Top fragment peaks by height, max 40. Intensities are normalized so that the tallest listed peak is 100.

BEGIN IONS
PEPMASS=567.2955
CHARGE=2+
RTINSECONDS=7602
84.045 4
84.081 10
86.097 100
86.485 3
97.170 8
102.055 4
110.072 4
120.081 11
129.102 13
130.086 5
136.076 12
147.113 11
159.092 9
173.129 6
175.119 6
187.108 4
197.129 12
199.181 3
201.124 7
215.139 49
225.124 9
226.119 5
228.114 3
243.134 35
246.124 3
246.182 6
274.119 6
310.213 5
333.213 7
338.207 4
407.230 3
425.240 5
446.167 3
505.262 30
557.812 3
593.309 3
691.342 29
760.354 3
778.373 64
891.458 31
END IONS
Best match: ELISWGDSVK
Certainty: 99%
PTMs: none
Calculated monoisotopic mass: 1132.5764 Da
Mass error: +0.0 ppm
Bonds covered: 7 of 9
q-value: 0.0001
Neutral mass: 1132.576 Da
Order taken from the database: E1-L2, G6-D7
Identified fragments:
86.097 → L/I immonium
778.373 → y7
215.139 → a2
243.134 → b2
891.458 → y8
505.262 → y5
691.342 → y6
129.102 → y1-H2O
147.113 → y1
84.081 → K-NH3 immonium
225.124 → b2-H2O
159.092 → W immonium
201.124 → internal IS
333.213 → y3
274.119 → internal SW
246.182 → y2
173.129 → internal IS-CO
425.240 → b4-H2O
130.086 → y1-NH3
102.055 → a1
187.108 → internal SV
338.207 → b3-H2O
84.045 → E-H2O immonium
446.167 → internal SWGD
246.124 → internal SW-CO

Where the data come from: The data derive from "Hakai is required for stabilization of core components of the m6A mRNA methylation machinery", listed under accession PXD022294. Biological source: Drosophila melanogaster. Sample details: strain: S2R+; material: cells; genotype: control knockdown (lacZ dsRNA). The sample was digested using trypsin. MS2 spectra: HCD, acquired on Q Exactive Plus.